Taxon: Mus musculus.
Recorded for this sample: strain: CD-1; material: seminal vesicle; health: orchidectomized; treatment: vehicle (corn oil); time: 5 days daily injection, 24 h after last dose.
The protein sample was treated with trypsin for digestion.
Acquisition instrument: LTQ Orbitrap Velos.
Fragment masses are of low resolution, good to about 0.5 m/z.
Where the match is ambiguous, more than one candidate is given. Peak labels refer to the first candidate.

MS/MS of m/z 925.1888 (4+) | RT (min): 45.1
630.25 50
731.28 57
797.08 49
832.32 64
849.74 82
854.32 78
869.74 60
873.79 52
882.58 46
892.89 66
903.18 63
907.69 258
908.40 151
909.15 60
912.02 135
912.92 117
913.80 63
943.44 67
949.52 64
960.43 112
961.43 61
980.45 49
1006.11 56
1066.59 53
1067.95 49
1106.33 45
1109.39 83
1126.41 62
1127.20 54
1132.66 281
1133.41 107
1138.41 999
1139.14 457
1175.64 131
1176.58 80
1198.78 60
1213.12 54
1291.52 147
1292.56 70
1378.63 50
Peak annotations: y5 630.25 | y6 731.28 | y9 960.43 | y21^2 1213.12 | y30^3 1138.41 | y9 isotope 961.43
Best candidate: NGNPNGEGLPHWPEYDEKEGYLQIGATTQQAQR
Reliability: 0.99
Chemical formula: C160H237N47O55
Calculated monoisotopic mass: 3696.7193 Da
Mass error: +1.8 ppm
Intensity explained: 29%
Protein match: Carboxylic ester hydrolase (Ces1b, D3Z5G7)
Location: 506-538
Protein's organism: Mus musculus
Observed mass: 3696.726 Da
Residues whose order the peaks leave open: N1-N3, P4-W12, P13-I24, G25-T27, Q29-R33